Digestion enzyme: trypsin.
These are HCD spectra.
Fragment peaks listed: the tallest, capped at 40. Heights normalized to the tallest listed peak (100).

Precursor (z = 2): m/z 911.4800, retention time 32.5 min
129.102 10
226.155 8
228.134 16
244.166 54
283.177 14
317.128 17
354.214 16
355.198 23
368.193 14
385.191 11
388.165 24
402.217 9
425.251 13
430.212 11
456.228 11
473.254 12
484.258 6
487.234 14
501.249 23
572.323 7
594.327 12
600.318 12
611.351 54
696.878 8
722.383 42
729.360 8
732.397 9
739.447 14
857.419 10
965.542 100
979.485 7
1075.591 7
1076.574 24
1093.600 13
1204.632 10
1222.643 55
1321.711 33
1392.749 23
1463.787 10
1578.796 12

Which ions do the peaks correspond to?
244.166: y2 +PK, 611.351: y6, 739.447: y7 +K, 965.542: y9 +PE, 1093.600: y10 +Q, 1222.643: y11 +E, 1321.711: y12 +V, 1392.749: y13 +A, 696.878: y13++, 1463.787: y14 +A, 732.397: y14++, 228.134: b3 +LGG, 430.212: b5 +MA, 501.249: b6 +A, 600.318: b7 +V, 729.360: b8 +E, 857.419: b9 +Q, 1578.796: b16, 129.102: y1-H2O, 226.155: y2-H2O, 354.214: y3-H2O, 355.198: y3-NH3, 425.251: y4-H2O, 594.327: y6-NH3, 1075.591: y10-H2O, 1076.574: y10-NH3, 1204.632: y11-H2O, 402.217: a5, 473.254: a6, 572.323: a7, 317.128: int GGMA, 368.193: int PAAQ

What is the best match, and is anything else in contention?
LGGMAAVEQPEKPAAQPK
Certainty: very high
Other candidates: none

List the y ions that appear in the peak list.
y2, y6, y7, y9, y10, y11, y12, y13 and y14.